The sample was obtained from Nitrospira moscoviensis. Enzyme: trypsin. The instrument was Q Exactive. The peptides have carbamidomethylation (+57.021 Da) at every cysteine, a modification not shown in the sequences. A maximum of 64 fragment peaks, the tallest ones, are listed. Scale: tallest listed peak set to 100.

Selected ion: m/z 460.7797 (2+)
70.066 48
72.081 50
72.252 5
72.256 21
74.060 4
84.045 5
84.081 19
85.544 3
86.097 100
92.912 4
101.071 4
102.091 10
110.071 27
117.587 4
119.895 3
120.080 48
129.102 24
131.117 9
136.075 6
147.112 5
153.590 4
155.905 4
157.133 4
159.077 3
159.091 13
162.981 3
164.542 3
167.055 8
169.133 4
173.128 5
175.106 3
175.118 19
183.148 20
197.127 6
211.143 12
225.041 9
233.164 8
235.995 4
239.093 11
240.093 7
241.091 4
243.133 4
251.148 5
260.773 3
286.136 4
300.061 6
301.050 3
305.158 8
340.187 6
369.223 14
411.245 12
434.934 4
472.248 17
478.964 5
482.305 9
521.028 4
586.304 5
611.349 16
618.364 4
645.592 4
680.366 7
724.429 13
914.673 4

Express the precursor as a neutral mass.
919.545 Da, the result of (m/z minus 1.00728) times 2.

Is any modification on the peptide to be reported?
No, none.

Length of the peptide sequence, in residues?
Residue count: 8.

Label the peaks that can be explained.
ion	m/z
y1 +R	175.118
y3 +PP	369.223
y4 +I	482.305
y5 +E	611.349
y6 +I	724.429
y7++ +P	411.245
b2 +VP	197.127
a2	169.133
internal PI-CO	183.148
internal PI	211.143
internal IE	243.133
internal PIE	340.187
imm. P	70.066
imm. V	72.081
imm. E-H2O	84.045
imm. L/I	86.097

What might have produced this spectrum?
VPIEIPPR
Conf.: firm, 99%

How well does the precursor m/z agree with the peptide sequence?
Error -4.6 ppm vs. calculated m/z 460.7818.

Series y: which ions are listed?
y1, y3, y4, y5, y6 and y7.

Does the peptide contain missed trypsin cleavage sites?
Missed sites: 0.